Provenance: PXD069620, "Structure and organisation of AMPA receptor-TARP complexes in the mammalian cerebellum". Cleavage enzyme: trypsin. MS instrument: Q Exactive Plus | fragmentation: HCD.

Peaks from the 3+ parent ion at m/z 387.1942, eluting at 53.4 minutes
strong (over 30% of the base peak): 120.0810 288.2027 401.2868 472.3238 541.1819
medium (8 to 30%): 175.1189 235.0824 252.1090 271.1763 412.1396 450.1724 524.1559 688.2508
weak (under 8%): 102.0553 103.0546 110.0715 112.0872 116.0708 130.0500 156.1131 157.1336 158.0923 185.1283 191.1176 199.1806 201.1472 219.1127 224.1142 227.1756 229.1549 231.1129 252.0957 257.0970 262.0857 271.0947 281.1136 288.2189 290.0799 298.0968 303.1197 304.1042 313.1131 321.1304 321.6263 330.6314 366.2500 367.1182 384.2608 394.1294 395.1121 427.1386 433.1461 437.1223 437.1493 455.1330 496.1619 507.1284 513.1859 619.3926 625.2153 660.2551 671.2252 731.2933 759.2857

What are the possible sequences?
1) NHC(cam)EFALLR (high)

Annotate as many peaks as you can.
y1 +R 175.1189
y2 +L 288.2027
y3 +L 401.2868
y3²⁺ 201.1472
y4 +A 472.3238
y5 +F 619.3926
b2 +NH 252.1090
b3 +C(cam) 412.1396
b4 +E 541.1819
b4²⁺ 271.0947
b5 +F 688.2508
b6 +A 759.2857
y1-NH3 158.0923
y2-NH3 271.1763
y3-NH3 384.2608
b2-NH3 235.0824
b3-H2O 394.1294
b3-NH3 395.1121
b4-NH3 524.1559
b5-NH3 671.2252
a2 224.1142
a4 513.1859
a5 660.2551
a6 731.2933
AL-CO internal 157.1336
AL internal 185.1283
FA-CO internal 191.1176
LL-CO internal 199.1806
FA internal 219.1127
LL internal 227.1756
C(cam)E-CO internal 262.0857
C(cam)E internal 290.0799
HC(cam) internal 298.0968
HC(cam)E internal 427.1386
C(cam)EF internal 437.1493
immonium E 102.0553
immonium H 110.0715
immonium R-NH3 112.0872
immonium F 120.0810

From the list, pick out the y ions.
y1, y2, y3, y4 and y5.

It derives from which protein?
Neuronal-specific septin-3 (SEPTIN3, A0A5G2QCJ0), residues 744 to 752; the same sequence is also encoded elsewhere (other genes: 20).

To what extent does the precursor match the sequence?
We calculate m/z 387.1941, so the error is +0.3 ppm.